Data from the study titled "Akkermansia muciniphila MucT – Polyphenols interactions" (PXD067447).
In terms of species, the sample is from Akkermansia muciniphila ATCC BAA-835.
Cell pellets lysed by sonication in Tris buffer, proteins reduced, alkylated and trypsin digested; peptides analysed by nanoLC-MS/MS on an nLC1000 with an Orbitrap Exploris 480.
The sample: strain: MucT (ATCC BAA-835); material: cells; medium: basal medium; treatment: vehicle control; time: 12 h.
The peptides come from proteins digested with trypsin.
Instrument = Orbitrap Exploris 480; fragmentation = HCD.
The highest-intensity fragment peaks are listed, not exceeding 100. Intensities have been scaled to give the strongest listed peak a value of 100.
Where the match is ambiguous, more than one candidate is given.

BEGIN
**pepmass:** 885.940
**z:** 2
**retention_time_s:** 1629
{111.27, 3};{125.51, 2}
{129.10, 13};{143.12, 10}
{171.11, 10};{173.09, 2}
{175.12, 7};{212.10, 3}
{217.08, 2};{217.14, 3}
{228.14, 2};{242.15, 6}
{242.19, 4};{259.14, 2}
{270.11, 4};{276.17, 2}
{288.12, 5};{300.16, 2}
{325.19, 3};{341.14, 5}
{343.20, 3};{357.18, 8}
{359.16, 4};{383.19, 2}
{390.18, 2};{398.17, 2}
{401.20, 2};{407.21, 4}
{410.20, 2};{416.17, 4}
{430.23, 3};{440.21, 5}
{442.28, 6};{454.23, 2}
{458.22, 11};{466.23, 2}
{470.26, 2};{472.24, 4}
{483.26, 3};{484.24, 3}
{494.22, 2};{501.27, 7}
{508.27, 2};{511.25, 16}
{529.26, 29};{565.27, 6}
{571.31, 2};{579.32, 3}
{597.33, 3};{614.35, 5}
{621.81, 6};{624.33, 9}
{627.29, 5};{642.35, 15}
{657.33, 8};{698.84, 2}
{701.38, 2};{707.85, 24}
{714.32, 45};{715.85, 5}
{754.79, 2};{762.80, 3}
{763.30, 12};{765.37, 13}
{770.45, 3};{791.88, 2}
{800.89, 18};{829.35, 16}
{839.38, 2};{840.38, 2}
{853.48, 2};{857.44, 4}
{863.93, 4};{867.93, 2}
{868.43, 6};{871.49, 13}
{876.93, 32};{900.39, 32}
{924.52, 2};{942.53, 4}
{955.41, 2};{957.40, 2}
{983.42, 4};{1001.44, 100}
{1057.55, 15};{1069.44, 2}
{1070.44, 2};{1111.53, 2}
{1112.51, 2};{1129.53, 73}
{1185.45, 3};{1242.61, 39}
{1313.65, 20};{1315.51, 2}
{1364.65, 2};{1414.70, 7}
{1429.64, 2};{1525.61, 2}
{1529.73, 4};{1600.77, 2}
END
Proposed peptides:
1) GLADTALKTADSGYMTR 99%
Modifications: none; Molecular formula: C74H123N21O27S; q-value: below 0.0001; Protein match: DNA-directed RNA polymerase subunit beta' (rpoC, B2UQY1); Location: 784-800; Species: Akkermansia muciniphila; Order not shown by the fragments: G1-L2, G13-Y14
Peak labels: 143.12 = a2; 171.11 = b2; 173.09 = internal-TA; 175.12 = y1; 217.08 = internal-DT; 242.15 = b3; 242.19 = internal-LK; 259.14 = y2-NH3; 270.11 = internal-ADT-H2O; 276.17 = y2; 288.12 = internal-ADT; 300.16 = internal-LAD; 357.18 = b4; 359.16 = internal-ADTA; 390.18 = y3-NH3; 401.20 = internal-LADT; 407.21 = y3; 430.23 = a5; 440.21 = b5-H2O; 458.22 = b5; 501.27 = a6; 511.25 = b6-H2O; 529.26 = b6; 565.27 = y10^2; 614.35 = a7; 621.81 = y11^2; 624.33 = b7-H2O; 627.29 = y5; 642.35 = b7; 657.33 = y12^2; 707.85 = y13^2; 714.32 = y6; 765.37 = y14^2; 791.88 = y15-H2O^2; 800.89 = y15^2; 829.35 = y7; 853.48 = b9-H2O; 871.49 = b9; 876.93 = parent-H2O^2; 900.39 = y8; 924.52 = b10-H2O; 942.53 = b10; 983.42 = y9-H2O; 1001.44 = y9; 1057.55 = b11; 1111.53 = y10-H2O; 1112.51 = y10-NH3; 1129.53 = y10; 1242.61 = y11; 1313.65 = y12; 1414.70 = y13; 1529.73 = y14; 1600.77 = y15